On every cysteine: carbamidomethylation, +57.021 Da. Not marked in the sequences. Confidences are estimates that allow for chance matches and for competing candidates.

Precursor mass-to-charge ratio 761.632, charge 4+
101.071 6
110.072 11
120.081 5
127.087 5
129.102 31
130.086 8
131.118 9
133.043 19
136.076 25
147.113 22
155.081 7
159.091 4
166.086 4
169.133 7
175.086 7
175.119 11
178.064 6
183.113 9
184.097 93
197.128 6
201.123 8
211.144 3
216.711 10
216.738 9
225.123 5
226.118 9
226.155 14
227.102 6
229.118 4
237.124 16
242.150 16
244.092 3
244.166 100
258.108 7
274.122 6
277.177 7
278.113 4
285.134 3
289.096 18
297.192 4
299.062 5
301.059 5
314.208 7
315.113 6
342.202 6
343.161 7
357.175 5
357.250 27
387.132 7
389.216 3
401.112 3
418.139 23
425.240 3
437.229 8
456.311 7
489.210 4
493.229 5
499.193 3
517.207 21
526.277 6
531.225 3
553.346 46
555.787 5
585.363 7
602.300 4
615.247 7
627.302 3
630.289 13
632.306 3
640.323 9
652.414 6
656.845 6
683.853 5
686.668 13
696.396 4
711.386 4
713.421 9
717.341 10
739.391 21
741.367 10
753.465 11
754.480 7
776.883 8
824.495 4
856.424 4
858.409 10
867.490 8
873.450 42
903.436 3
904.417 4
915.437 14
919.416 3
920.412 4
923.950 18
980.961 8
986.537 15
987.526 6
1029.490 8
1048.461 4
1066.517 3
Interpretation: LQFHNVKPECLDAYNK[Succinyl]ICQEVLPK
Posterior probability: 0.99
Not ruled out: none in contention
PTMs: succinylation on K16
Chemical formula: C135H211N35O41S2
Calculated monoisotopic mass: 3042.4943 Da
Bond coverage: 20 of 23
Protein: Protein NipSnap homolog 2 (Nipsnap2, O55126)
Residues: 71-94
Precursor neutral mass: 3042.499 Da
Fragment annotation: 147.11 (y1+), 244.17 (y2+), 357.25 (y3+), 456.31 (y4+), 585.36 (y5+), 713.42 (y6+), 873.45 (y7+), 437.23 (y7++), 986.54 (y8+), 242.15 (b2+), 389.22 (b3+), 526.28 (b4+), 640.32 (b5+), 739.39 (b6+), 867.49 (b7+), 627.30 (b10++), 683.85 (b11++), 741.37 (b12++), 776.88 (b13++), 858.41 (b14++), 915.44 (b15++), 1029.49 (b16++), 686.67 (b16+++), 129.10 (y1-H2O+), 130.09 (y1-NH3+), 226.16 (y2-H2O+), 696.40 (y6-NH3+), 856.42 (y7-NH3+), 225.12 (b2-NH3+), 425.24 (b7-H2O++), 201.12 (LD-CO internal), 211.14 (LP internal), 227.10 (PE internal), 229.12 (LD internal), 258.11 (QE internal), 274.12 (CL internal), 278.11 (YN internal), 285.13 (FH internal), 289.10 (CQ internal), 314.21 (K[Succinyl]I-CO internal), 342.20 (K[Succinyl]I internal), 343.16 (NK[Succinyl] internal), 357.18 (QEV internal), 387.13 (PEC internal), 418.14 (CQE internal), 517.21 (CQEV internal), 531.23 (ICQE internal), 615.25 (PECLD internal), 630.29 (K[Succinyl]ICQ internal), 101.07 (Q immonium), 110.07 (H immonium), 120.08 (F immonium), 133.04 (C(cam) immonium), 136.08 (Y immonium)

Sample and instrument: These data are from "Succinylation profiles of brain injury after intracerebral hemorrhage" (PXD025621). The sample material stems from Mus musculus. Experimental condition: strain: C57BL/6; material: brain tissue; treatment: sham (saline injection); time: 3 days after surgery; extract: succinyllysine-enriched peptides. The peptides come from proteins digested with trypsin. Which instrument and fragmentation? Q Exactive HF and HCD.